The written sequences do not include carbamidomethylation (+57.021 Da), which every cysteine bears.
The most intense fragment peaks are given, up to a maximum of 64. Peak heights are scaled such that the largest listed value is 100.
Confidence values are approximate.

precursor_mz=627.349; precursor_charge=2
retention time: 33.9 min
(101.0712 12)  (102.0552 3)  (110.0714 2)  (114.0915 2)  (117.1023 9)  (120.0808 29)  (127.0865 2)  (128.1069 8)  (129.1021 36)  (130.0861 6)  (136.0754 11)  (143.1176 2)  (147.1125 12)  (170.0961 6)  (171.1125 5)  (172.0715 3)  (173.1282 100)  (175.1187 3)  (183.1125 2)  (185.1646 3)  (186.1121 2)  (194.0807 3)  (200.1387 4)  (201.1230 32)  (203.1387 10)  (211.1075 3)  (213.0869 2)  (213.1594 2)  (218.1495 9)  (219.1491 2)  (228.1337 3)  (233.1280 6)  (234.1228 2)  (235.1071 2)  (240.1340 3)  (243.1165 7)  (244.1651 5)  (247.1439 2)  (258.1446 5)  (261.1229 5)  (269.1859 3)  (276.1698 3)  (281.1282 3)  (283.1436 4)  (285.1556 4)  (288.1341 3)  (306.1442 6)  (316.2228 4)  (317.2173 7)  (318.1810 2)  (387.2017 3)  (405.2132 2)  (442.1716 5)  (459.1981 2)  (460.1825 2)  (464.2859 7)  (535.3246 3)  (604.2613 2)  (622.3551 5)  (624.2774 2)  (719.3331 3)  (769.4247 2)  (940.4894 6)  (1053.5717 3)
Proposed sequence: TVLGNFSAFVAK, 0.99
Modifications: none; Molecular formula: C59H92N14O16; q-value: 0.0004; Order not fixed by the main ion series: T1-V2, G4-N5
Labelled peaks: 147.11 [y1]; 218.15 [y2]; 317.22 [y3]; 464.29 [y4]; 535.32 [y5]; 622.36 [y6]; 769.42 [y7]; 940.49 [y9]; 1053.57 [y10]; 201.12 [b2]; 129.10 [y1-H2O]; 130.09 [y1-NH3]; 200.14 [y2-H2O]; 183.11 [b2-H2O]; 173.13 [a2]; 143.12 [internal-LG-CO]; 171.11 [internal-LG]; 172.07 [internal-GN]; 185.16 [internal-VL-CO]; 213.16 [internal-VL]; 219.15 [internal-FV-CO]; 235.11 [internal-FS]; 247.14 [internal-FV]; 285.16 [internal-LGN]; 288.13 [internal-FSA-H2O]; 306.14 [internal-FSA]; 318.18 [internal-AFV]; 405.21 [internal-SAFV]; 120.08 [imm(F)]

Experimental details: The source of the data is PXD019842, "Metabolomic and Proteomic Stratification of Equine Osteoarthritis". The specimen is from Equus caballus. Recorded for this sample: material: synovial fluid; extract: ProteoMiner depleted. Protease used: trypsin. Spectra from Q Exactive.